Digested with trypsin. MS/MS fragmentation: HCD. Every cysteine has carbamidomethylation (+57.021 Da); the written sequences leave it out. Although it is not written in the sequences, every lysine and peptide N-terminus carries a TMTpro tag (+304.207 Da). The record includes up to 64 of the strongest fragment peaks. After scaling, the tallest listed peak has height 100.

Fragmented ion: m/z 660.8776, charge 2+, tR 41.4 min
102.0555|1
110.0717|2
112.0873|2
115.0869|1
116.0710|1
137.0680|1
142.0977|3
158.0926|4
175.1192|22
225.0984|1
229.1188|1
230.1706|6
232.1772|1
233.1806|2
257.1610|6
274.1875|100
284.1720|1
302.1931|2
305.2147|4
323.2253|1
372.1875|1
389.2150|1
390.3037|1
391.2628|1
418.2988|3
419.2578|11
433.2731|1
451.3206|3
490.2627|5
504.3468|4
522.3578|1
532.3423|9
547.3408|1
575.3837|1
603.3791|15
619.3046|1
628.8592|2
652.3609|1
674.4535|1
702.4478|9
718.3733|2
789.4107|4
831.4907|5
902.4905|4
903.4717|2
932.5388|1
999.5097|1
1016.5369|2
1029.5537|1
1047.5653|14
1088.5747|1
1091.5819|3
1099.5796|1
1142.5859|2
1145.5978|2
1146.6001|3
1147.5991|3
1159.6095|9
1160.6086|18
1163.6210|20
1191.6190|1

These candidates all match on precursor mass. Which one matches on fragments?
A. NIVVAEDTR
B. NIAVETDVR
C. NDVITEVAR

The answer is B, NIAVETDVR.

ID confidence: 99%
Marked peaks: 102.0555 immonium E, 112.0873 immonium R-NH3, 158.0926 y1-NH3, 175.1192 y1, 229.1188 int. VE, 257.1610 y2-NH3, 274.1875 y2, 305.2147 cleaved tag, 372.1875 y3-NH3, 389.2150 y3, 391.2628 a1, 419.2578 b1, 490.2627 y4, 504.3468 a2, 532.3423 b2, 575.3837 a3, 603.3791 b3, 619.3046 y5, 652.3609 precursor-NH3++, 674.4535 a4, 702.4478 b4, 718.3733 y6, 789.4107 y7, 831.4907 b5, 902.4905 y8, 932.5388 b6, 1029.5537 b7-H2O, 1047.5653 b7